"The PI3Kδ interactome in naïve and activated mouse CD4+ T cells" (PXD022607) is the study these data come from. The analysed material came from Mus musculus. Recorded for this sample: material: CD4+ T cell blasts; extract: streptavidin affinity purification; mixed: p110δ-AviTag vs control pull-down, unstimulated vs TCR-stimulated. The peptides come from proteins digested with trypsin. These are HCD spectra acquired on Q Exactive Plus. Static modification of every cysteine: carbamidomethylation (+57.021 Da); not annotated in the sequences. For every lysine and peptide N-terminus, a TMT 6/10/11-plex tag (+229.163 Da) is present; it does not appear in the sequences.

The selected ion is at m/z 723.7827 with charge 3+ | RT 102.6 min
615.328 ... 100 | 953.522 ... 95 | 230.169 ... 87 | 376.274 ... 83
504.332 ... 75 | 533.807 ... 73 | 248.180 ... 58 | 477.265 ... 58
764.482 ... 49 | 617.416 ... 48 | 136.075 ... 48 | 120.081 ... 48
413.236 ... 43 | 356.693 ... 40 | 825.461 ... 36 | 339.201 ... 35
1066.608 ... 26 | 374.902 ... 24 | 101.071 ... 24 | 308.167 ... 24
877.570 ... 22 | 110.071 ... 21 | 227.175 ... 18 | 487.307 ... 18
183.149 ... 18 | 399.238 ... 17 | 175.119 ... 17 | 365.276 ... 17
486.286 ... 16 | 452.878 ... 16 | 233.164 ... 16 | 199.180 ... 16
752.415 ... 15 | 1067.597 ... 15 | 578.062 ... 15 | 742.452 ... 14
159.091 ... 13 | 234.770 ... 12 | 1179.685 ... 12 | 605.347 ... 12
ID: QQEPIQILLIFLQK
Match confidence: 0.99
Could also be: n/a
Modifications: only the fixed ones
Bond coverage: 11 of 13
Protein match: SCY1-like protein 2 (Scyl2, Q8CFE4)
Protein positions: 419-432
Measured neutral mass: 2168.326 Da
Fragment matches: Q immonium = 101.071 | F immonium = 120.081 | internal IL-CO = 199.180 | internal IL = 227.175 | intact tag = 230.169 | internal PIQ = 339.201 | y1 = 376.274 | b2 = 486.286 | y2-NH3 = 487.307 | y2 = 504.332 | b3 = 615.328 | y3 = 617.416 | y4 = 764.482 | b5 = 825.461 | y5 = 877.570 | b6 = 953.522 | b7 = 1066.608 | b8 = 1179.685